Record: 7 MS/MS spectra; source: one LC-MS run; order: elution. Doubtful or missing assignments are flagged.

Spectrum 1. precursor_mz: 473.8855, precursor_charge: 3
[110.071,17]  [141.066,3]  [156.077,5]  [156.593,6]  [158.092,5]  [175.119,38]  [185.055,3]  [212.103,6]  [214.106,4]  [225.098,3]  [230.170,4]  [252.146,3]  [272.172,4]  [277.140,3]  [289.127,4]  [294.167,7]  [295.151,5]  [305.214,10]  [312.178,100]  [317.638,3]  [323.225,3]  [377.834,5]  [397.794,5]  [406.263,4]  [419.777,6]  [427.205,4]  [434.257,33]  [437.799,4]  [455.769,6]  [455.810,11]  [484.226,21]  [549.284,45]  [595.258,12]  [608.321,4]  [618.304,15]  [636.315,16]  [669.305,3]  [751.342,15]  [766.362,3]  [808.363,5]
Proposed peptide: [TMTpro]-EDSDGQGN[Deamidated]HR 0.99
Monoisotopic mass: 1418.6347 Da; Measured neutral mass: 1418.635 Da
Fragment assignments: [(175.119, "y1"), (312.178, "y2"), (156.593, "y2²⁺"), (427.205, "y3"), (214.106, "y3²⁺"), (484.226, "y4"), (669.305, "y6"), (434.257, "b1"), (549.284, "b2"), (636.315, "b3"), (751.342, "b4"), (808.363, "b5"), (158.092, "y1-NH3"), (294.167, "y2-H2O"), (295.151, "y2-NH3"), (595.258, "y5-NH3"), (618.304, "b3-H2O"), (406.263, "a1"), (608.321, "a3"), (110.071, "imm(H)"), (305.214, "cleaved tag")]

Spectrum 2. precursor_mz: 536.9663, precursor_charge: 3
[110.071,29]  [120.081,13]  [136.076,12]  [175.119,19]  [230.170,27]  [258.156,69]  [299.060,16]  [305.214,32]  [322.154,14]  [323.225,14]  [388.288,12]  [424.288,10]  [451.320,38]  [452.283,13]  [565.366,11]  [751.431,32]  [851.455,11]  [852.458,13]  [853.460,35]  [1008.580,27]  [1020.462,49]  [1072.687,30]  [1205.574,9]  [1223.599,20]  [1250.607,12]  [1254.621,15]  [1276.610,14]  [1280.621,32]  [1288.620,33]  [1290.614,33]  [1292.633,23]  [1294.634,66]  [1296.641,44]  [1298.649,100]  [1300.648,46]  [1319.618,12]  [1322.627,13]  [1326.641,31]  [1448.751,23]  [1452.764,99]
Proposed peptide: unknown
Measured neutral mass: 1607.877 Da

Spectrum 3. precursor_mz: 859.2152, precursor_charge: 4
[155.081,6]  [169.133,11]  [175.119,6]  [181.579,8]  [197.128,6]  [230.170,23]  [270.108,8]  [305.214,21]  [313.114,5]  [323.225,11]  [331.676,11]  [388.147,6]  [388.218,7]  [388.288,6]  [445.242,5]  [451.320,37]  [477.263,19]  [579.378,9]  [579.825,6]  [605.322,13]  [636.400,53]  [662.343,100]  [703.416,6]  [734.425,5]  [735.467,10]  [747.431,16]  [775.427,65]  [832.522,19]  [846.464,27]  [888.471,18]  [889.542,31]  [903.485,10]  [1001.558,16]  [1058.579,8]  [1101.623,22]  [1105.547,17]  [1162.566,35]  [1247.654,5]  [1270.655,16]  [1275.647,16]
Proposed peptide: [TMTpro]-GDQGIAGSDGLPGDK[TMTpro]GELGPN[Deamidated]GPVGQK[TMTpro] 0.90
Monoisotopic mass: 3432.8307 Da; Measured neutral mass: 3432.832 Da
Fragment assignments: [(451.320, "y1"), (579.378, "y2"), (636.400, "y3"), (735.467, "y4"), (832.522, "y5"), (889.542, "y6"), (1101.623, "y8"), (579.825, "y9²⁺"), (477.263, "b2"), (605.322, "b3"), (662.343, "b4"), (775.427, "b5"), (846.464, "b6"), (903.485, "b7"), (1105.547, "b9"), (1162.566, "b10"), (1275.647, "b11"), (747.431, "a5"), (1247.654, "a11"), (155.081, "int PG"), (169.133, "int PV-CO"), (197.128, "int PV"), (270.108, "int PGD"), (888.471, "int PGDK[TMTpro]GE"), (305.214, "cleaved tag")]

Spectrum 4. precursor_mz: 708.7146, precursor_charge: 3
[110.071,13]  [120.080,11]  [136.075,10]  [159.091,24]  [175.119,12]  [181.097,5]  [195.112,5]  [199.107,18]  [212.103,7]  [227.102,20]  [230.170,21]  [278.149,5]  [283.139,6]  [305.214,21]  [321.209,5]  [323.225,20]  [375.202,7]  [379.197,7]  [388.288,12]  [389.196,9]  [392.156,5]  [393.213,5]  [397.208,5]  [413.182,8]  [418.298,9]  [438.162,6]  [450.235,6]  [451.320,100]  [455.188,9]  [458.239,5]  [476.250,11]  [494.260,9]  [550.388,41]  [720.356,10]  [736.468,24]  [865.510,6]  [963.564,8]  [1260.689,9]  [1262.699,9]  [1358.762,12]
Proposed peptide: DGPNALTPPPTTPEWVK[TMTpro] 0.90
Monoisotopic mass: 2123.1224 Da; Measured neutral mass: 2123.122 Da
Fragment assignments: [(451.320, "y1"), (550.388, "y2"), (736.468, "y3"), (865.510, "y4"), (1358.762, "y9"), (455.188, "b5"), (438.162, "b5-NH3"), (181.097, "int TP-H2O"), (195.112, "int PP"), (199.107, "int TP"), (212.103, "int PN"), (227.102, "int PE"), (283.139, "int PNA"), (393.213, "int TPPP"), (397.208, "int PPTT"), (413.182, "int PEW"), (494.260, "int PPPTT"), (159.091, "imm(W)"), (305.214, "cleaved tag")]

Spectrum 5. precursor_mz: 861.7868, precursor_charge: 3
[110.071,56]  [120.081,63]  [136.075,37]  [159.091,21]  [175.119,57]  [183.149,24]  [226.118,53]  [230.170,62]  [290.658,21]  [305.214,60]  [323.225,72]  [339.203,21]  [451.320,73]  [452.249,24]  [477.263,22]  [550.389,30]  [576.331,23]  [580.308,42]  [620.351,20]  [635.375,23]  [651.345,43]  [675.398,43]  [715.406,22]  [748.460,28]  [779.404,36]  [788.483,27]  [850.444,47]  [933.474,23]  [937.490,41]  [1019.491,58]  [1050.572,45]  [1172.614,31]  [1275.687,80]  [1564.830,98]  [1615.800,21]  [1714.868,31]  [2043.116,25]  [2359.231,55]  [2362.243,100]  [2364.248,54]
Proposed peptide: [TMTpro]-M[Oxidation]QAQATVEGAPQLSMVGLFQR isolated at M+1 0.99
Monoisotopic mass: 2581.3317 Da; Measured neutral mass: 2582.339 Da (M+1 peak)
Fragment assignments: [(175.119, "y1"), (620.351, "y5"), (937.490, "y8"), (1275.687, "y11"), (452.249, "b1"), (580.308, "b2"), (651.345, "b3"), (779.404, "b4"), (850.444, "b5"), (715.406, "b4-CH4SO"), (933.474, "b6-H2O"), (1714.868, "b14-H2O"), (226.118, "int GAP"), (339.203, "int PQL"), (120.081, "imm(F)"), (305.214, "cleaved tag")]

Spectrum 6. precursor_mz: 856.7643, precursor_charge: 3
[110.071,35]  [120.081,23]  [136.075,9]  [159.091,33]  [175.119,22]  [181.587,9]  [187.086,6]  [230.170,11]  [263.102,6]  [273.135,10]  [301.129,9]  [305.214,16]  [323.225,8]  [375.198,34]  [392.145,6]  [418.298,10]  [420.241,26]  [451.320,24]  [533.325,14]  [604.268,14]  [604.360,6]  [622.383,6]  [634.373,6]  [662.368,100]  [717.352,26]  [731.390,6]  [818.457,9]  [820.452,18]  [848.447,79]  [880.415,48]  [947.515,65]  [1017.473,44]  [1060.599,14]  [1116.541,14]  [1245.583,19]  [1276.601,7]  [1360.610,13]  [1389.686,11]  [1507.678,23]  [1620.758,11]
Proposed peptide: [TMTpro]-DLEWVIFDEVHYINDAER isolated at M+1 0.99
Monoisotopic mass: 2566.2665 Da; Measured neutral mass: 2567.271 Da (M+1 peak)
Fragment assignments: [(175.119, "y1"), (375.198, "y3"), (604.268, "y5"), (717.352, "y6"), (880.415, "y7"), (1017.473, "y8"), (1116.541, "y9"), (1245.583, "y10"), (1360.610, "y11"), (1507.678, "y12"), (1620.758, "y13"), (420.241, "b1"), (533.325, "b2"), (662.368, "b3"), (848.447, "b4"), (947.515, "b5"), (1060.599, "b6"), (634.373, "a3"), (820.452, "a4"), (263.102, "int FD"), (273.135, "int HY-CO"), (301.129, "int HY"), (392.145, "int FDE"), (110.071, "imm(H)"), (120.081, "imm(F)"), (136.075, "imm(Y)"), (159.091, "imm(W)"), (305.214, "cleaved tag")]

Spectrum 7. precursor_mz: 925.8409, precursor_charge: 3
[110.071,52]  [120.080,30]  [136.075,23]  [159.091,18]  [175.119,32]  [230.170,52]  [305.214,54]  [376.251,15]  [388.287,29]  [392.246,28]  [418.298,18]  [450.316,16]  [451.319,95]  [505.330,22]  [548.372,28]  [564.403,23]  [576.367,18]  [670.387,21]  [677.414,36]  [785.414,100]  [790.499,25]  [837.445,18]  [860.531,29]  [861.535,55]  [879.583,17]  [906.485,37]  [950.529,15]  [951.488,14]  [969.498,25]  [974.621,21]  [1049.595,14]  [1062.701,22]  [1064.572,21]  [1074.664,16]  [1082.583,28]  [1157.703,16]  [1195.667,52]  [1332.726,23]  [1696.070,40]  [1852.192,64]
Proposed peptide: [TMTpro]-AFFDPSLLHLLYFPDDQK[TMTpro] isolated at M+1 0.99
Monoisotopic mass: 2773.4976 Da; Measured neutral mass: 2774.501 Da (M+1 peak)
Fragment assignments: [(451.319, "y1"), (906.485, "y5"), (376.251, "b1"), (670.387, "b3"), (785.414, "b4"), (969.498, "b6"), (1082.583, "b7"), (1195.667, "b8"), (1332.726, "b9"), (951.488, "b6-H2O"), (1064.572, "b7-H2O"), (110.071, "imm(H)"), (120.080, "imm(F)"), (136.075, "imm(Y)"), (305.214, "cleaved tag")]

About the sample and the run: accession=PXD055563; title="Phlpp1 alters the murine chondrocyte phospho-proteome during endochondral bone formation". Source organism: Mus musculus. Proteins were subjected to digestion with trypsin. Acquisition was done on Orbitrap Fusion Lumos.